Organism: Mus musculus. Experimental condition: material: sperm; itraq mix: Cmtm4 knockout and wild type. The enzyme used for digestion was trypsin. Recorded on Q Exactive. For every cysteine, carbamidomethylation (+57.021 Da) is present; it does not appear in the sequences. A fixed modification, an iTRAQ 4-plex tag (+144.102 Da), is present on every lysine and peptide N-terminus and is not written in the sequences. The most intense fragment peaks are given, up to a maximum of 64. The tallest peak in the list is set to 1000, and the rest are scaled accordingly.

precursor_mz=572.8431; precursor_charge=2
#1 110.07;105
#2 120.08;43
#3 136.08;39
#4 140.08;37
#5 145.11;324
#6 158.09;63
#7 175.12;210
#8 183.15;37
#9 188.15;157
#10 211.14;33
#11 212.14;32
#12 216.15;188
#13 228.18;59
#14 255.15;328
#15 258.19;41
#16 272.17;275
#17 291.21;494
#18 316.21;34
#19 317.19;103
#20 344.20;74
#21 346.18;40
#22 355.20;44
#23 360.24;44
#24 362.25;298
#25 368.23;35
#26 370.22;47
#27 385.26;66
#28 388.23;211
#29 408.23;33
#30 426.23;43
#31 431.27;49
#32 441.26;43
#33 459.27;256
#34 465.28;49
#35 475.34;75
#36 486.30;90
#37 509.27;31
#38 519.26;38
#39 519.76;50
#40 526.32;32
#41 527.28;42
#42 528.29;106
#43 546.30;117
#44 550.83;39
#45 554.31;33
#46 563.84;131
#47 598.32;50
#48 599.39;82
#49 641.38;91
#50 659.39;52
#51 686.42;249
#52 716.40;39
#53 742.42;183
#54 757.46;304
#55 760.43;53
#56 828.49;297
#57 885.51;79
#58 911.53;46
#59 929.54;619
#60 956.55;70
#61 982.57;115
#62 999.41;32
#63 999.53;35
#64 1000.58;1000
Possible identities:
1. ATAASLTIPR | very strong, 99%
PTMs: only the fixed ones
Elemental formula: C47[13C]3H89N14[15N]O15
Calculated monoisotopic mass: 1143.6734 Da
Precursor error: -1.5 ppm
Backbone bonds with an ion: 9 of 9
Taxon: Mus musculus
What each peak is:
- 929.54: y9
- 255.15: y2-17
- 145.11: intact tag
- 757.46: y7
- 828.49: y8
- 272.17: y2
- 459.27: b4
- 686.42: y6
- 388.23: b3
- 175.12: y1
- 216.15: b1
- 742.42: b7-18
- 188.15: a1
- 563.84: prec-18^2
- 546.30: b5
- 528.29: b5-18
- 317.19: b2
- 641.38: b6-18
- 486.30: y4
- 599.39: y5
- 385.26: y3
- 158.09: y1-17
- 760.43: b7
- 659.39: b6
- 465.28: y9^2
- 431.27: a4
- 370.22: b3-18
- 911.53: y9-18
- 360.24: a3
- 441.26: b4-18
- 183.15: int. IP-28
- 368.23: y3-17
- 211.14: int. IP